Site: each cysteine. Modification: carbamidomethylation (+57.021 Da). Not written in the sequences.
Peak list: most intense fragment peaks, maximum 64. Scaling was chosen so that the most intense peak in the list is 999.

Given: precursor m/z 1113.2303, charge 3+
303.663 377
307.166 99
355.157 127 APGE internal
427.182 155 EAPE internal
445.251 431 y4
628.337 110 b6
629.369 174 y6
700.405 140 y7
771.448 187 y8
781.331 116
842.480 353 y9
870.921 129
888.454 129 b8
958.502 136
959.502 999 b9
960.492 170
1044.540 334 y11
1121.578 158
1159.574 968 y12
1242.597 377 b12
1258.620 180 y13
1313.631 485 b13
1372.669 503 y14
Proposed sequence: AASLREPYAPGEAPEAELLNVDSDAAAAIAAQR
P(correct): 90%
Theoretical neutral mass: 3336.6586 Da; Matched intensity: 83%; Cleavages seen: 14 of 32; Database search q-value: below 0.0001; Neutral mass: 3336.669 Da

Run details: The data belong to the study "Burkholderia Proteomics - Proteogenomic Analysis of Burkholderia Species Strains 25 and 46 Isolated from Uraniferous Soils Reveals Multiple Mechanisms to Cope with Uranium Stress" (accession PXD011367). The sample under study is from Burkholderia sp. H5.7(2011). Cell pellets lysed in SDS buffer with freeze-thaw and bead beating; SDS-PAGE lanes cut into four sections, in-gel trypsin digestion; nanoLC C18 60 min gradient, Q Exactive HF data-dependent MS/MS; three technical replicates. Sample details: strain: SRS-46; genome: SAMN08567954; material: cells; treatment: uranyl nitrate; dose: 1000 µM uranium; time: 1 day; medium: 4 M medium with 0.04% yeast extract. Digestion was done with trypsin.